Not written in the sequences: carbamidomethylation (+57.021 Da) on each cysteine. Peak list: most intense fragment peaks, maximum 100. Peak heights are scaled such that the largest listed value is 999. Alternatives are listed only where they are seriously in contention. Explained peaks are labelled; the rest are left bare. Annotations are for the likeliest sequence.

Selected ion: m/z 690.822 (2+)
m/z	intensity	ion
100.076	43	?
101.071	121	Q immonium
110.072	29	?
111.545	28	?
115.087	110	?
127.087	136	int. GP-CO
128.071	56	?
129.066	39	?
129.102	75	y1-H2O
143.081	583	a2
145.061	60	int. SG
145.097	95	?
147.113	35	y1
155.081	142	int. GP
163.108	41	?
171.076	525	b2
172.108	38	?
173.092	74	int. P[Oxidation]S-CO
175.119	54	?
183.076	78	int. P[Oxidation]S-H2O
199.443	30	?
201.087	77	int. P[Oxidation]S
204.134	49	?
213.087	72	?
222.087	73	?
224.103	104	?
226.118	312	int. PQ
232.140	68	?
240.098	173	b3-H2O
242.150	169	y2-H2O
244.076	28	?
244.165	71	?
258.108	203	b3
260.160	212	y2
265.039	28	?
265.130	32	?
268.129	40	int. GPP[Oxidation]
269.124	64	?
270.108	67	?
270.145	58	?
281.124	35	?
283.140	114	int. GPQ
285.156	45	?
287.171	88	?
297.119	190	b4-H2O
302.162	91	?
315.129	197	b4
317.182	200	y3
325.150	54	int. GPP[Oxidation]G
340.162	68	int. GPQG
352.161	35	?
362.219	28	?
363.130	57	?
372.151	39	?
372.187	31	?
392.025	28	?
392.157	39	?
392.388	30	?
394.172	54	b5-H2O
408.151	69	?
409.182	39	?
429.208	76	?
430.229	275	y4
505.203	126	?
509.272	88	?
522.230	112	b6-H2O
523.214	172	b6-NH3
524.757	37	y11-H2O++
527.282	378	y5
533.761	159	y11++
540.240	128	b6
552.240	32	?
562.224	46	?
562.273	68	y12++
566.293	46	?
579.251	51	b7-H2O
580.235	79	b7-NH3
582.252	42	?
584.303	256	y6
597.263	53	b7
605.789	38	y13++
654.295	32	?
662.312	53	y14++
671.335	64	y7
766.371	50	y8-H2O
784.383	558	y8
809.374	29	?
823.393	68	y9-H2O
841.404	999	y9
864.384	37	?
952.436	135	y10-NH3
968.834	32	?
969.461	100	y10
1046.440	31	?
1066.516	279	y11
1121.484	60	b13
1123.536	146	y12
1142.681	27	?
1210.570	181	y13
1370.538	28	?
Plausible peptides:
1. GP[Oxidation]SGPQGP[Oxidation]SGPP[Oxidation]GP[Oxidation]K [0.75]

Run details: The study's record names Homo sapiens and Mus musculus. Experimental condition: strain: HEp3; material: tumor xenograft; health: head and neck squamous cell carcinoma; tumor state: proliferative; extract: decellularized ECM-enriched insoluble fraction. Proteolysis: trypsin. Mass spectrometer used: LTQ Orbitrap Velos.